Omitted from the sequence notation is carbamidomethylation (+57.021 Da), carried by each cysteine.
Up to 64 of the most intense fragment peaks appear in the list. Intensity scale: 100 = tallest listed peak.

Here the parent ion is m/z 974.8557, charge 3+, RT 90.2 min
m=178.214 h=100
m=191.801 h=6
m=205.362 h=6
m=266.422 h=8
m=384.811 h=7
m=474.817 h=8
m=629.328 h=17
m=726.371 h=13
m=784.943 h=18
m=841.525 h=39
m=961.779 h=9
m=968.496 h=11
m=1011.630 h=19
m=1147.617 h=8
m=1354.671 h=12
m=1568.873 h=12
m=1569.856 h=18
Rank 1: DGTLK[+114.0429]PGDTIIEPTSGNTGIGLALAAAVR
Estimated confidence: 0.60
Measured neutral mass: 2921.545 Da
Peaks accounted for: y9 (841.525), y11 (1011.630), y17++ (784.943), b5 (629.328), b6 (726.371), b12 (1354.671), y17 (1568.873), y24++ (1147.617)

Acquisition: The sample under study is from Homo sapiens. The sample: strain: HEK293T; material: cells; genotype: mysterin RZ finger mutant (H4509A) overexpression; extract: K-ε-GG ubiquitin remnant peptide enrichment. Digest: trypsin. Instrument: Orbitrap Fusion Lumos (fragmentation by HCD).